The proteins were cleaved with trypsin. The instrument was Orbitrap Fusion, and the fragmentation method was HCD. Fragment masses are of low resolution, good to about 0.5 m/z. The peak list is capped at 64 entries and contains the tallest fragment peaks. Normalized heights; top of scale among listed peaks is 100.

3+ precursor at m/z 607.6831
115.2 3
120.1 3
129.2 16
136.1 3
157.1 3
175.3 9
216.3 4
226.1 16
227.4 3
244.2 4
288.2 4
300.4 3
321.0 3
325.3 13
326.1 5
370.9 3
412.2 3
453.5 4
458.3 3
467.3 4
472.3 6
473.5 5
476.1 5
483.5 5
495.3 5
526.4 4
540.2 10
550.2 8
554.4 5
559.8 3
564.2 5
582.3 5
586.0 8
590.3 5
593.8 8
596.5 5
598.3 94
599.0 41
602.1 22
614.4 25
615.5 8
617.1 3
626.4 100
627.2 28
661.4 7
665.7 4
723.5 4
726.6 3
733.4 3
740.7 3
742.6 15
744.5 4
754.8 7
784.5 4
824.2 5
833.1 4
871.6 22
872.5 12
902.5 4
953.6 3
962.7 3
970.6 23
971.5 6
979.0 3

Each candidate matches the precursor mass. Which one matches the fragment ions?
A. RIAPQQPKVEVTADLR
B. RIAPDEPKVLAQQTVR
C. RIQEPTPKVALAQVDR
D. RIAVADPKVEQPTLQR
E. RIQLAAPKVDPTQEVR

D; RIAVADPKVEQPTLQR.

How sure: 0.98
Assigned peaks:
mz,ion
175.3,y1 +R
614.4,y5
742.6,y6 +Q
871.6,y7 +E
970.6,y8 +V
598.3,y10 2+ +PK
833.1,y15 2+
626.4,b6
723.5,b7 +P
476.1,b9 2+ +KV
540.2,b10 2+ +E
953.6,y8-NH3
129.2,a1
602.1,p-H2O 3+
615.5,y5 M+1
627.2,b6 M+1
872.5,y7 M+1
971.5,y8 M+1